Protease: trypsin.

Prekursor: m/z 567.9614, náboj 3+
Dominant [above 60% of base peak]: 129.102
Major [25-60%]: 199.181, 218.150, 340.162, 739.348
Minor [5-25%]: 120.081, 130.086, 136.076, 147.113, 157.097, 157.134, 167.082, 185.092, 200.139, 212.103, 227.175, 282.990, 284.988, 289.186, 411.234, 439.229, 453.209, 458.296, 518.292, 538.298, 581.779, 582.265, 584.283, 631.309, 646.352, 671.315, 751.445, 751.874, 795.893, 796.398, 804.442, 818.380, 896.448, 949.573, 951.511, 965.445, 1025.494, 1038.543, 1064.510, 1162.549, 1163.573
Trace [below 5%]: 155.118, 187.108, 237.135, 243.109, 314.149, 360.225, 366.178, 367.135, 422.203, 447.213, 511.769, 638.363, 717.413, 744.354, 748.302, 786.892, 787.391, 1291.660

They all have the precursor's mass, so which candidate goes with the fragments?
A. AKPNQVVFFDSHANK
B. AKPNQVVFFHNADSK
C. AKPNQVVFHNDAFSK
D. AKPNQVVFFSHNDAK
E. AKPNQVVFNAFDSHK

Which one? D, AKPNQVVFFSHNDAK.

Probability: 99%
Ions assigned: 120.081 F immonium, 129.102 y1-H2O, 130.086 y1-NH3, 147.113 y1, 200.139 b2, 218.150 y2, 340.162 internal PNQ, 367.135 internal HND, 411.234 b4, 439.229 internal PNQV, 447.213 y4, 538.298 internal PNQVV, 584.283 y5, 638.363 b6, 671.315 y6, 751.874 y13 2+, 818.380 y7, 965.445 y8, 1064.510 y9, 1163.573 y10, 1291.660 y11
Likely interfering peptide: ILTDVHESYQASAAAK [z=3] - 227.175 b2, 289.186 y3, 360.225 y4, 518.292 y6, 646.352 y7, 896.448 y9, 1025.494 y10, 1162.549 y11